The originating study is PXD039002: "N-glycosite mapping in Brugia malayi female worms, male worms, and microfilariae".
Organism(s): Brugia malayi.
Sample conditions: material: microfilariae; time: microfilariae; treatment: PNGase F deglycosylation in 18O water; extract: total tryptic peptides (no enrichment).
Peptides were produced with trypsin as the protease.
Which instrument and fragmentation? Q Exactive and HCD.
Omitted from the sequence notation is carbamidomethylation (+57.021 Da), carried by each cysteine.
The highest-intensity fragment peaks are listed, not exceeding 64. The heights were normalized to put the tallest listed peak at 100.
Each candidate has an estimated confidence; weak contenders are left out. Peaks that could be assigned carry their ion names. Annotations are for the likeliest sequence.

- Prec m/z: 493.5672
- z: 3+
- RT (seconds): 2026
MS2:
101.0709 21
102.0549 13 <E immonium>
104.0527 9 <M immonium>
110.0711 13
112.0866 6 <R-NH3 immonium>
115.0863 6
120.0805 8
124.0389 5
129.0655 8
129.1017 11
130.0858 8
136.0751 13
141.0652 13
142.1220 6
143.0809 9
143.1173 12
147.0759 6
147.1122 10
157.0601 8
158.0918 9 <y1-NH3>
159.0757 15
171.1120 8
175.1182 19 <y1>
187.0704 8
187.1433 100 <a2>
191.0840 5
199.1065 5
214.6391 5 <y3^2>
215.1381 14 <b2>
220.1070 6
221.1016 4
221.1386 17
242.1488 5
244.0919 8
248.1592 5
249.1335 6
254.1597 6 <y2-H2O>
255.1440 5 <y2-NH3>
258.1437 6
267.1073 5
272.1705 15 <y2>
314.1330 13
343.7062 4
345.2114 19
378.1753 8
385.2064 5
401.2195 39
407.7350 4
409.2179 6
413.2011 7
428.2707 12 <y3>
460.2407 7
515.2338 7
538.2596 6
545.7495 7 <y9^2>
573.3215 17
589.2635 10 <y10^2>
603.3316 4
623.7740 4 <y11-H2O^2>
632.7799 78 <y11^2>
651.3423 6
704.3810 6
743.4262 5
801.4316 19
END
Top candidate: TLSSSMEEADRPR (0.99)
PTMs: none; Calculated mass: 1477.6831 Da; Precursor mass error: -2.3 ppm; Source protein: Bm7619 (Bm7619, A0A0H5SCY5); Position in protein: 298-310; Organism: Brugia malayi; Neutral mass: 1477.680 Da; Residues the ladder does not order: T1-L2, S5-D10